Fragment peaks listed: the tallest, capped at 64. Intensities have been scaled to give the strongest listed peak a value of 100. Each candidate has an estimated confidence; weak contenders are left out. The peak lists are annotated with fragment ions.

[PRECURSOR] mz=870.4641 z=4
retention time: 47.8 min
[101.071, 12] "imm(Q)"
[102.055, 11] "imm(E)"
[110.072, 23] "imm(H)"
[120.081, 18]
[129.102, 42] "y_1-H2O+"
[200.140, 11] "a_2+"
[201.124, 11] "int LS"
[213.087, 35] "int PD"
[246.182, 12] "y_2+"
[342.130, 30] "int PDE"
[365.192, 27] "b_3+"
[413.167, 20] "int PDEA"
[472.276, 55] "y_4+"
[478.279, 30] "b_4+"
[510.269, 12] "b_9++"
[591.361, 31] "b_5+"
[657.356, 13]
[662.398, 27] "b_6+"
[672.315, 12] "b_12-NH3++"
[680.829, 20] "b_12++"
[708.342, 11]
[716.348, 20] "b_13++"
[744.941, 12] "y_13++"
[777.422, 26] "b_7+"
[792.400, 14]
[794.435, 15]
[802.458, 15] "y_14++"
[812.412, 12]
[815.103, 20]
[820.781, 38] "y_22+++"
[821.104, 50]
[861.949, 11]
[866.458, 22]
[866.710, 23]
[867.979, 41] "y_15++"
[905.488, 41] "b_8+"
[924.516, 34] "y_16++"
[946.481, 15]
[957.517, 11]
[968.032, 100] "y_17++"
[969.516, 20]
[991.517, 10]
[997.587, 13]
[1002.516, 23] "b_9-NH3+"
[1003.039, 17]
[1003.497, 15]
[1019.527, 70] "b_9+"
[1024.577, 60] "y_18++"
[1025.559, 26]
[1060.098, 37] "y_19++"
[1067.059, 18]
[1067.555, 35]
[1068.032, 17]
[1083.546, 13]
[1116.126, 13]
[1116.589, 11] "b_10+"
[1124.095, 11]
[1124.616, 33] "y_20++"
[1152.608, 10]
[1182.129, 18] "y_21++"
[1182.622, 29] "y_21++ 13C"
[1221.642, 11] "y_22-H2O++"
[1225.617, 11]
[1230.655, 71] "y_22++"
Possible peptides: {"NIHILADQNPDEALSIMDSYLKKNGLLPEVK": "99%"}
Monoisotopic mass: 3477.8178 Da | Bonds covered: 18 of 30 | Source protein: Thioredoxin domain-containing protein (Amuc_1484, B2UL33) | Residues: 226-256 | Precursor neutral mass: 3477.827 Da

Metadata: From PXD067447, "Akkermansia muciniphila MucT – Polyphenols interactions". Biological source: Akkermansia muciniphila ATCC BAA-835. Sample conditions: strain: MucT (ATCC BAA-835); material: cells; medium: basal medium; treatment: vehicle control; time: 12 h. The protease used was trypsin. Measured on Orbitrap Exploris 480 (HCD).